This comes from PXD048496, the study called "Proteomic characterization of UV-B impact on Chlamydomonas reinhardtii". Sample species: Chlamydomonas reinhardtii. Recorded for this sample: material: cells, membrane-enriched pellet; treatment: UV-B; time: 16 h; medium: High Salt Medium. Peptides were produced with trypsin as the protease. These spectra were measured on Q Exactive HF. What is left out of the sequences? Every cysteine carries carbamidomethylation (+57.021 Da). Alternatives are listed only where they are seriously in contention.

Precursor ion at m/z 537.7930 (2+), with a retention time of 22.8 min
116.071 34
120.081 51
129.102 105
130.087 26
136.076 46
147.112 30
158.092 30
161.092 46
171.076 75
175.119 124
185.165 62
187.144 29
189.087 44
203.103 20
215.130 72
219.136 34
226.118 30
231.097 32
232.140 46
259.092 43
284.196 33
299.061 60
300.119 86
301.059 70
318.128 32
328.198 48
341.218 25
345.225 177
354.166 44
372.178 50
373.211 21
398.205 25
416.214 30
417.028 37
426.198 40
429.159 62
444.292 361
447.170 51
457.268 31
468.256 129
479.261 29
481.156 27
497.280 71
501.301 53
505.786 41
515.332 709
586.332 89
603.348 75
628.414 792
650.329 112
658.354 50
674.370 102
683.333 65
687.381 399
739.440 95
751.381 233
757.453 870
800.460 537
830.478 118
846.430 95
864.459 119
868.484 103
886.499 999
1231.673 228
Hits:
- STEELAVIGR: 99%
Modified residues: none | Monoisotopic mass: 1073.5717 Da | Precursor error: -0.2 ppm | Matched intensity: 60% | From protein: Uncharacterized protein (CHLRE_03g200250v5, A8IXQ5) | Residues: 228-237 | Organism: Chlamydomonas reinhardtii | Residues the ladder does not order: S1-T2
Peak assignments: y1-17 (158.092), a2 (161.092), b2-18 (171.076), y1 (175.119), b2 (189.087), int TE-28 (203.103), int TE (231.097), y2 (232.140), int EE (259.092), int LAV (284.196), b3-18 (300.119), b3 (318.128), y3-17 (328.198), int AVIG (341.218), y3 (345.225), int EEL-18 (354.166), int EEL (372.178), b4-18 (429.159), y4 (444.292), b4 (447.170), y5 (515.332), y6 (628.414), y7-18 (739.440), y7 (757.453), y8-18 (868.484), y8 (886.499)